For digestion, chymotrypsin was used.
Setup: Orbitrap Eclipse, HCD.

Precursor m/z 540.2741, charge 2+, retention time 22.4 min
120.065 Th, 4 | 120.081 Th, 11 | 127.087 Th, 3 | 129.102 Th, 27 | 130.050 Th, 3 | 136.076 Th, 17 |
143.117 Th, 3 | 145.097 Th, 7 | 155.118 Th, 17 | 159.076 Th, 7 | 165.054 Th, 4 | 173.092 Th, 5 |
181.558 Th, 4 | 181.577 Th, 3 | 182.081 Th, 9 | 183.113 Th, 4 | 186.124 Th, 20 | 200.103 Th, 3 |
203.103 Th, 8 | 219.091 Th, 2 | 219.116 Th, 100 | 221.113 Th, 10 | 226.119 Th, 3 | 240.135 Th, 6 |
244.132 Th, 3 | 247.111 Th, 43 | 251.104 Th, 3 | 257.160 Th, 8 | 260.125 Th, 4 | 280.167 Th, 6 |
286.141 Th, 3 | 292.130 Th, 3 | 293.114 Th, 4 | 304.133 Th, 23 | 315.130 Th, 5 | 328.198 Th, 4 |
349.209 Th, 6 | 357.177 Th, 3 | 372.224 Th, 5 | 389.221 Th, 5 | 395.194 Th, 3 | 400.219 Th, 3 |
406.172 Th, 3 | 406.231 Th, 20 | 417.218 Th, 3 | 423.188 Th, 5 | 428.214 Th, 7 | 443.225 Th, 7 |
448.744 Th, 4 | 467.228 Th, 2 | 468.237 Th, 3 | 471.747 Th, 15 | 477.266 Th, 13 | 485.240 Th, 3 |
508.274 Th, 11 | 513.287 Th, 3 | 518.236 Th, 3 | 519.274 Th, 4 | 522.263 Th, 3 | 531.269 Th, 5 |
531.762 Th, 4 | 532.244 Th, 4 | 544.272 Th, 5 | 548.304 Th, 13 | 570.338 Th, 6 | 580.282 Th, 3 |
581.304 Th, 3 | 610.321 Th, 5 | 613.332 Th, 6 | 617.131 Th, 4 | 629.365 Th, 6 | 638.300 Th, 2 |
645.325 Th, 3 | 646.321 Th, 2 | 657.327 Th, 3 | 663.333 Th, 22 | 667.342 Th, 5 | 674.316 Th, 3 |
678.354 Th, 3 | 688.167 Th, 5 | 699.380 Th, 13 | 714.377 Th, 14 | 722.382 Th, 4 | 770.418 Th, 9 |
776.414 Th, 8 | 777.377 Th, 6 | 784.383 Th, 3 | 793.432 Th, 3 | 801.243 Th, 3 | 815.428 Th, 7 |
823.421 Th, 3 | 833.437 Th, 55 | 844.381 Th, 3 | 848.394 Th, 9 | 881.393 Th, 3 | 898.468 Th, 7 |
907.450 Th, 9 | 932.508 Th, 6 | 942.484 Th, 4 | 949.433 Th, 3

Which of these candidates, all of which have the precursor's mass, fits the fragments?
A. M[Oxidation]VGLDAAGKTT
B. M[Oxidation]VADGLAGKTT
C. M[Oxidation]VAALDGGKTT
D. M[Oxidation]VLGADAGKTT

Answer: A
b and y ions matched: 15 for A, 10 for B, 9 for C and 11 for D.

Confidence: 99%
Peak identities:
| m/z | ion |
|---|---|
| 219.116 | a_2 |
| 833.437 | y_9 |
| 247.111 | b_2 |
| 304.133 | b_3 |
| 663.333 | y_7 |
| 406.231 | y_4 |
| 186.124 | int(GK) |
| 548.304 | y_6 |
| 477.266 | y_5 |
| 508.274 | precursor-CH4SO^2+ |
| 221.113 | y_2 |
| 203.103 | y_2-H2O |
| 776.414 | y_8 |
| 257.160 | int(AGK) |
| 815.428 | y_9-H2O |
| 932.508 | y_10 |
| 349.209 | y_3 |
| 240.135 | b_3-CH4SO |
| 610.321 | b_7-CH4SO |
| 315.130 | int(DAAG) |
| 531.269 | precursor-H2O^2+ |
| 389.221 | a_4 |
| 667.342 | b_8-CH4SO |
| 531.762 | precursor-NH3^2+ |
| 183.113 | b_2-CH4SO |
| 942.484 | b_10-H2O |
| 532.244 | b_5 |
| 120.065 | y_1 |
| 328.198 | int(AAGK) |
| 286.141 | int(GLD) |
| 357.177 | int(GLDA) |
| 645.325 | y_7-H2O |
| 674.316 | b_7 |
| 200.103 | int(AAG) |
| 417.218 | b_4 |
| 646.321 | a_7 |